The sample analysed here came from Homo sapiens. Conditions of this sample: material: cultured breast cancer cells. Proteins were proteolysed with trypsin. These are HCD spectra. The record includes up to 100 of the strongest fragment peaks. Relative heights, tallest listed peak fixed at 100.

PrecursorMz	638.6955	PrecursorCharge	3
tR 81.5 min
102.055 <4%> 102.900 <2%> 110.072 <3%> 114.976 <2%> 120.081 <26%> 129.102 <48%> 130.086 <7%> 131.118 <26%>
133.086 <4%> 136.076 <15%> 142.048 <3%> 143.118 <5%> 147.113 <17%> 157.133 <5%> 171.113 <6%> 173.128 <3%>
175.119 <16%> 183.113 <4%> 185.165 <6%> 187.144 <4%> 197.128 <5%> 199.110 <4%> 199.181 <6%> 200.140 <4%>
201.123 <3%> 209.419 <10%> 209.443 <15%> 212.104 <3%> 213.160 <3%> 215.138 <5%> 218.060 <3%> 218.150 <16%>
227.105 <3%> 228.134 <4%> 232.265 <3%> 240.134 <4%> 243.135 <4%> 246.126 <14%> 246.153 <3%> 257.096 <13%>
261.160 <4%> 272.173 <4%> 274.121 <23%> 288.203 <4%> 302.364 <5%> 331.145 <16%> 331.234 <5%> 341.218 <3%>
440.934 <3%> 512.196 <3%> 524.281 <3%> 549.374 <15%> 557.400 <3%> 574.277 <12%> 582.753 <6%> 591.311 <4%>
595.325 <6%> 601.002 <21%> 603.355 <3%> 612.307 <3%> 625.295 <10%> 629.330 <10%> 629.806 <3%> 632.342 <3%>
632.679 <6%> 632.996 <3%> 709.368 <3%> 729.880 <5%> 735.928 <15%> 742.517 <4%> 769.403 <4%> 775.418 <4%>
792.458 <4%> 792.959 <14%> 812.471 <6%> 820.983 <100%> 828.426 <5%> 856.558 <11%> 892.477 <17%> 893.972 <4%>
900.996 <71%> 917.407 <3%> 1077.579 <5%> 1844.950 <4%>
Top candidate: IC[Carbamidomethyl]GLEEDLKNGKILLAK
Estimated probability: 0.99
Could also be: nothing close
PTMs: carbamidomethylation on C2
Molecular formula: C84H148N22O26S
Precursor error: -0.5 ppm
Intensity explained: 56%
Bonds covered: 11 of 16
Protein: Rho-associated protein kinase 2 (ROCK2, O75116)
Organism: Homo sapiens
Precursor neutral mass: 1913.065 Da
Order taken from the database: E5-D7, L8-K9, G11-K12
Explained peaks:
147.113: y1
218.150: y2
331.234: y3
557.400: y5
742.517: y7
856.558: y8
549.374: y10^2
735.928: y13^2
820.983: y15^2
900.996: y16^2
601.002: y16^3
274.121: b2
331.145: b3
129.102: y1-H2O
130.086: y1-NH3
200.140: y2-H2O
201.123: y2-NH3
812.471: y15-NH3^2
892.477: y16-NH3^2
246.126: a2
143.118: GL-CO internal
171.113: GL internal
215.138: LE-CO internal
218.060: C[Carbamidomethyl]G internal
243.135: LE internal
102.055: Imm-E